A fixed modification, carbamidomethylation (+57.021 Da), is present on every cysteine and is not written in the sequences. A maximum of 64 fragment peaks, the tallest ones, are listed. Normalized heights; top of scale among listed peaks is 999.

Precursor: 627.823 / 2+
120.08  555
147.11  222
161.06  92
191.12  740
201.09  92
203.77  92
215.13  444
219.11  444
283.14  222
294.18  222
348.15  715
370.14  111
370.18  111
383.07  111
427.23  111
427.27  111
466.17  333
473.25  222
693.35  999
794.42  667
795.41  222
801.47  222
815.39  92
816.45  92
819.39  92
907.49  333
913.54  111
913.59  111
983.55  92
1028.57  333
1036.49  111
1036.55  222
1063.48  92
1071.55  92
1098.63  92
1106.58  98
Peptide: FAELTGNDIFK (firm, 99%)
Elemental formula: C58H87N13O18
Backbone bonds with an ion: 5 of 10
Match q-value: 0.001
Measured neutral mass: 1253.631 Da
Order not shown by the fragments: F1-A2, G6-I9, F10-K11
Peak annotations: y2 294.18, y6 693.35, y7 794.42, y8 907.49, y9 1036.55, b2 219.11, b3 348.15, a2 191.12, immonium F 120.08

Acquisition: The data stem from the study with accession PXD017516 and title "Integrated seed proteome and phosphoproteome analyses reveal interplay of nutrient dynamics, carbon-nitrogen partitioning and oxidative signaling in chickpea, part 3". This sample is of Cicer arietinum origin. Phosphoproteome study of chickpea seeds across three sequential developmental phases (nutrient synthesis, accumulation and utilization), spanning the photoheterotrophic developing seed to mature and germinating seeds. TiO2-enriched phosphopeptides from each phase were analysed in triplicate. Digestion: trypsin. Mass spectrometer used: TripleTOF 6600.